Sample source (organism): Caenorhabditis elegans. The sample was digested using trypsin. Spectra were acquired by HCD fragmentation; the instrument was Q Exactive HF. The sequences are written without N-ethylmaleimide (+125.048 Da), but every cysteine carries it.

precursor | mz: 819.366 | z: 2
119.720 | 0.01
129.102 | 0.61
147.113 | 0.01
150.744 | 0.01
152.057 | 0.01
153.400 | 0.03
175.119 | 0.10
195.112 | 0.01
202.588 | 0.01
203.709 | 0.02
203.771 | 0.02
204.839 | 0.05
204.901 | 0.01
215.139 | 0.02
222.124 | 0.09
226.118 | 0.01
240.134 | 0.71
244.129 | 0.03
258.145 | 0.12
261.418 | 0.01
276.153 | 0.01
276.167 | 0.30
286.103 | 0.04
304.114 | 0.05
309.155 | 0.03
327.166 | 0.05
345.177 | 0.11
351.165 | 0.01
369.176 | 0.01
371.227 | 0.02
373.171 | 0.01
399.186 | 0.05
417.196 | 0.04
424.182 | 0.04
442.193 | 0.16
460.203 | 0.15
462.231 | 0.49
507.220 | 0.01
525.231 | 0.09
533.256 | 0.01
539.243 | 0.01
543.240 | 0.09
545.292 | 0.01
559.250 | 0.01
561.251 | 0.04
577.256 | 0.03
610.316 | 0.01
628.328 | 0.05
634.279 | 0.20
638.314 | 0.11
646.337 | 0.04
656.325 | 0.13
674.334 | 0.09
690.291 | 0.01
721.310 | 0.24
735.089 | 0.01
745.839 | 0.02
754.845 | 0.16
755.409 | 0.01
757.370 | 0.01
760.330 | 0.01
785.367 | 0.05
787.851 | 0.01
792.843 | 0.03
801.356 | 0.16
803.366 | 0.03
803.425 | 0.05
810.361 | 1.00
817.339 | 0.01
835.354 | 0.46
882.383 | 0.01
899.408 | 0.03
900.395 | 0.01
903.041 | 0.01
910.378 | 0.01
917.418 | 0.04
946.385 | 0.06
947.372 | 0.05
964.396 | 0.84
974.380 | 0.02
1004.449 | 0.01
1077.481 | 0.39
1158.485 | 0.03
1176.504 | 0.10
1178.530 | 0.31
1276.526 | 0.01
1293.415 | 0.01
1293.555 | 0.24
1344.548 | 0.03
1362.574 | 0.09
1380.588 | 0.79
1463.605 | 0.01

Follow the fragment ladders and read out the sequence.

Precursor: m/z 819.366; charge: 2+; neutral mass: 1636.717 Da.

Beginning at water plus a proton (19.018), read the y ions from the C-terminus:
y1 175.119: +156.101 = R
y2 276.167: +101.048 = T
y? 462.231: +186.064 = a gap (could be W, or A + D, or E + G, in either order)
y? 577.256: +115.025 = D
y? 634.279: +57.023 = G
y? 721.310: +87.031 = S
y? 835.354: +114.044 = N
y? 964.396: +129.042 = E
y? 1077.481: +113.085 = L/I
y? 1178.530: +101.049 = T
y? 1293.555: +115.025 = D
y? 1380.588: +87.033 = S
Taking the last y ion from MH+ leaves 257.14 = a gap (could be E + K, or R + T, in either order)

The b series is read from the N-terminus and starts from a proton (1.007):
b2 258.145: +257.138 = a gap (could be E + K, or R + T, in either order)
b3 345.177: +87.032 = S
b4 460.203: +115.026 = D
b5 561.251: +101.048 = T
b6 674.334: +113.083 = L/I
b8 917.418: +243.084 = a gap (could be D + Q, or E + N, or G + W, in either order)
b9 1004.449: +87.031 = S
b11 1176.504: +172.055 = a gap (could be D + G, in either order)
b? 1362.574: +186.070 = a gap (could be W, or A + D, or E + G, in either order)
b? 1463.605: +101.031 = T
Taking water and the last b ion from MH+ leaves 156.11 = R

Result: <257.138>SDTLENSGD<186.070>TR, incomplete where a mass is shown. Each L may be isoleucine.

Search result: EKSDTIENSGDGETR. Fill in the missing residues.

257.138 = EK (calculated 257.138)
186.070 = GE (calculated 186.064)
Calculated mass 1636.718 Da; observed 1636.717 Da.

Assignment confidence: very high, 99%
Explained peaks:
  175.119 y1+
  215.139 internal TI
  240.134 b2-H2O+
  258.145 b2+
  276.167 y2+
  286.103 internal SDT-H2O
  304.114 internal SDT
  327.166 b3-H2O+
  345.177 b3+
  417.196 internal SDTI
  442.193 b4-H2O+
  460.203 b4+
  462.231 y4+
  533.256 a5+
  539.243 y10++
  543.240 b5-H2O+
  559.250 y5-H2O+
  561.251 b5+
  577.256 y5+
  634.279 y6+
  646.337 a6+
  656.325 b6-H2O+
  674.334 b6+
  721.310 y7+
  745.839 y14-H2O++
  754.845 y14++
  785.367 b7-H2O+
  810.361 prec-H2O++
  817.339 y8-H2O+
  835.354 y8+
  899.408 b8-H2O+
  900.395 b8-NH3+
  917.418 b8+
  946.385 y9-H2O+
  947.372 y9-NH3+
  964.396 y9+
  1004.449 b9+
  1077.481 y10+
  1158.485 b11-H2O+
  1176.504 b11+
  1178.530 y11+
  1276.526 y12-NH3+
  1293.555 y12+
  1344.548 b13-H2O+
  1362.574 b13+
  1380.588 y13+
  1463.605 b14+